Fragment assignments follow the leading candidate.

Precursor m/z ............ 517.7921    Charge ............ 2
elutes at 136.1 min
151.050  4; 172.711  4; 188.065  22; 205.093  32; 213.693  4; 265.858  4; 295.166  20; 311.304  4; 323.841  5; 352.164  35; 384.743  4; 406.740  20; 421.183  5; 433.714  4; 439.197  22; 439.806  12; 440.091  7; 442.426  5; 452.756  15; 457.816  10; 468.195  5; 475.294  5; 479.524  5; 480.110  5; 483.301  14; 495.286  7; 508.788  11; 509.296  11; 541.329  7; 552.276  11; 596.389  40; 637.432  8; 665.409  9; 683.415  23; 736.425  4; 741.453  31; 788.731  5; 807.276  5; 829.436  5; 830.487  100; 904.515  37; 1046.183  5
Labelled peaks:
  830.487 b8
  596.389 b6
  352.164 y2
  205.093 y1
  683.415 b7
  439.197 y3
  406.740 b8-H2O(2+)
  483.301 b5
  508.788 precursor-H2O(2+)
  552.276 y4
  665.409 b7-H2O
  421.183 y3-H2O
Possible peptides:
#1 RAIAALSFW 99%
Formula: C50H75N13O11; Calculated mass: 1033.5709 Da; Intensity explained: 54%; Source protein: TraB domain-containing protein (TRABD, Q9H4I3); Position in protein: 199-207; Species: Homo sapiens; Observed mass: 1033.570 Da; Order taken from the database: R1-A5

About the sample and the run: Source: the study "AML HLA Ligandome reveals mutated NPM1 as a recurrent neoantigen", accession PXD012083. Derived from Homo sapiens. Sample conditions: material: peripheral blood mononuclear cells; clinical group: acute myeloid leukemia; extract: HLA-bound peptides (immunoprecipitation). No digest: the peptides were measured without adding a protease. Frag. method: CID.